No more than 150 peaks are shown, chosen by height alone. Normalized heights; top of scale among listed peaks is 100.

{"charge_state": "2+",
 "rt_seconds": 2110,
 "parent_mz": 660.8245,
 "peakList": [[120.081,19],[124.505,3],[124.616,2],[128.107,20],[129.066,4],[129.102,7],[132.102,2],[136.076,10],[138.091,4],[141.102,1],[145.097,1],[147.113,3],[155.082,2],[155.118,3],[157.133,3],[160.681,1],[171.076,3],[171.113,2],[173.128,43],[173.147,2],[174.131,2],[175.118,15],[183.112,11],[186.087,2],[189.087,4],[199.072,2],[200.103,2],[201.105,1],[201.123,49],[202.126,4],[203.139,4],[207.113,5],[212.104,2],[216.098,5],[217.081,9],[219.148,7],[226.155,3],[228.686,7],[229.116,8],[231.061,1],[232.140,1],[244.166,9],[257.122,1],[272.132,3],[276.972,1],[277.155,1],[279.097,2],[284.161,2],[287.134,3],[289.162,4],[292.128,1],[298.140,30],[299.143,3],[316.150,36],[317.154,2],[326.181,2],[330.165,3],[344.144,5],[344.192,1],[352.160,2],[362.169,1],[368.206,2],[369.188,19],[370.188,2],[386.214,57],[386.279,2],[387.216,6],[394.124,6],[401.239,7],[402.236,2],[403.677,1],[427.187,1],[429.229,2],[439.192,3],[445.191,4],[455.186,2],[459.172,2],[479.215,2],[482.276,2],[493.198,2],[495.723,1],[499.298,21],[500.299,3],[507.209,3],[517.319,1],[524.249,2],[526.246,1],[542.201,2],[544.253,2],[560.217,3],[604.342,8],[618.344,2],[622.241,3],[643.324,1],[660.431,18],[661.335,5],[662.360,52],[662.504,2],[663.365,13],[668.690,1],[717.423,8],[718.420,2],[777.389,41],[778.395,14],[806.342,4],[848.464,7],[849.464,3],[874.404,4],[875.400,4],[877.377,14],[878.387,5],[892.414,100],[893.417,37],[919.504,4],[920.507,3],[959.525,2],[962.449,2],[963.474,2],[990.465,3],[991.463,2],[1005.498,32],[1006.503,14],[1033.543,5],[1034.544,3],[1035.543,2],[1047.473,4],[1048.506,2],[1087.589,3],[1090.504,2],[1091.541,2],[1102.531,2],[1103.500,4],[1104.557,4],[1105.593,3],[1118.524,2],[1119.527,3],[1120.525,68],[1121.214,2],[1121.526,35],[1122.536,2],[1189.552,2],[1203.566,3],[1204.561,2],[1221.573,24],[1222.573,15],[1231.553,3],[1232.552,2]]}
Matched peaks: 136.076 (Imm-Y); 173.128 (a2); 174.131 (a2 isotope); 175.118 (y1); 183.112 (b2-H2O); 189.087 (int. TD-CO); 199.072 (int. TD-H2O); 201.123 (b2); 202.126 (b2 isotope); 212.104 (int. PN); 217.081 (int. TD); 229.116 (int. DI); 231.061 (int. DD); 272.132 (y2-NH3); 277.155 (int. YL); 279.097 (int. DY); 289.162 (y2); 298.140 (b3-H2O); 299.143 (b3-H2O isotope); 316.150 (b3); 317.154 (b3 isotope); 330.165 (int. TDI); 344.144 (int. DID); 368.206 (y3-H2O); 369.188 (y3-NH3); 370.188 (y3-NH3 isotope); 386.214 (y3); 387.216 (y3 isotope); 394.124 (int. DDY); 401.239 (a4); 429.229 (b4); 445.191 (int. TDID); 459.172 (int. DIDD); 482.276 (y4-NH3); 499.298 (y4); 500.299 (y4 isotope); 507.209 (int. IDDY); 526.246 (b5-H2O); 777.389 (y6); 778.395 (y6 isotope); 874.404 (y7-H2O); 875.400 (y7-H2O isotope); 892.414 (y7); 893.417 (y7 isotope); 1005.498 (y8); 1006.503 (y8 isotope); 1103.500 (y9-NH3); 1120.525 (y9); 1121.526 (y9 isotope); 1122.536 (y9 2nd isotope); 1203.566 (y10-H2O); 1204.561 (y10-H2O isotope); 1221.573 (y10); 1222.573 (y10 isotope)
Likeliest peptide: VTDIDDYLPNR
Confidence: firm
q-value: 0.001 | Residues whose order the peaks leave open: D6-Y7

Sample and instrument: Protein cleavage by trypsin. The peptide ions were fragmented by HCD; the mass spectrometer was Q Exactive HF.